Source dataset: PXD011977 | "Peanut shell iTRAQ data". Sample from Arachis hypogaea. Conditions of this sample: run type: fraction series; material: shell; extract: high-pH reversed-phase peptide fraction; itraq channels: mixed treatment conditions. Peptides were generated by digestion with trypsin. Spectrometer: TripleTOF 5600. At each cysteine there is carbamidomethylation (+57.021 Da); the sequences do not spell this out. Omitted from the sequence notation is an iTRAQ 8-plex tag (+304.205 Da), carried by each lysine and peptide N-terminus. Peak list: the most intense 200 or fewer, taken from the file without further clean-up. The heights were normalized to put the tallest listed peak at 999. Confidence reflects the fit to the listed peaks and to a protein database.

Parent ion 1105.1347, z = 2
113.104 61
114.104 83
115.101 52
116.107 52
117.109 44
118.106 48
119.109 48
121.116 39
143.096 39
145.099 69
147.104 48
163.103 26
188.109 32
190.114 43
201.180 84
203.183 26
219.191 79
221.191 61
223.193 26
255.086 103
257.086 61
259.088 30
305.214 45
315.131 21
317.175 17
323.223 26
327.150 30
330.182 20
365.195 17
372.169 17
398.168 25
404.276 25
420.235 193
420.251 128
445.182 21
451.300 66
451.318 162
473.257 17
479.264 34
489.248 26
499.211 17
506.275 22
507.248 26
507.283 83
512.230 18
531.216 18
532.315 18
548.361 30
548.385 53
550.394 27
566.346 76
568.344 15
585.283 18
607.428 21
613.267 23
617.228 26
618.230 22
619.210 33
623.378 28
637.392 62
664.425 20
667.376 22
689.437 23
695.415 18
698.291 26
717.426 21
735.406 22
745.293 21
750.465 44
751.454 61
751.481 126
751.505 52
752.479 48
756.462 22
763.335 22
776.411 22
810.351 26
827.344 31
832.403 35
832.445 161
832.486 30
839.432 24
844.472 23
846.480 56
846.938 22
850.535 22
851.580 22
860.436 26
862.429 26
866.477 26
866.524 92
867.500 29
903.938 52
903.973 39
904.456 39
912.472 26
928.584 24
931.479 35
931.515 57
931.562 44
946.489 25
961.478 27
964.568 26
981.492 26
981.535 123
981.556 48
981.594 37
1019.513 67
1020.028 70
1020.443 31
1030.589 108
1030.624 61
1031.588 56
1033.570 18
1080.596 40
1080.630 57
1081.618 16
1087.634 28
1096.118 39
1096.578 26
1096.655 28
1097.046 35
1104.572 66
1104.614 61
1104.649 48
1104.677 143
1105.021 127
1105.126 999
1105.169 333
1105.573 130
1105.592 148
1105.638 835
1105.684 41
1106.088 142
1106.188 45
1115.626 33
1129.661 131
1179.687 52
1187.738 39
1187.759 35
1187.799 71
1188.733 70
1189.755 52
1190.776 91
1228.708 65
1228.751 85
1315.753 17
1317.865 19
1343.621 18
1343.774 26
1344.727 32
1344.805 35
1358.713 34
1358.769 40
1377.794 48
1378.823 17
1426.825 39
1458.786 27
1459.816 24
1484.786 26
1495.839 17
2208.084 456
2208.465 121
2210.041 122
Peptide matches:
1. DSPLDVVVVN[+0.9840]DSGGVK 95%
Modifications: deamidation on N10
Matched intensity: 29%
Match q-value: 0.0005
Residues whose order the peaks leave open: P3-L4
Identified fragments: p++ = 1105.126; b1 = 420.235; y1 = 451.318; b5 = 832.445; b8 = 1129.661; y7 = 981.535; b7 = 1030.589; tag reporter = 114.104; b2 = 507.283; b9 = 1228.708; y5 = 751.454; tag reporter = 113.104; b6 = 931.515; b7 isotope = 1031.588; tag reporter = 116.107; y9 = 1179.687; tag reporter = 118.106; tag reporter = 119.109; y11 = 1377.794; tag ion = 305.214; tag reporter = 117.109; y8 = 1080.596; tag reporter = 121.116; p-H2O++ = 1096.118; y2 = 550.394; b11 = 1458.786; p-NH3++ = 1096.578; y6 = 866.477; b10 = 1343.774; b4 = 717.426; y4 = 664.425; a10 = 1315.753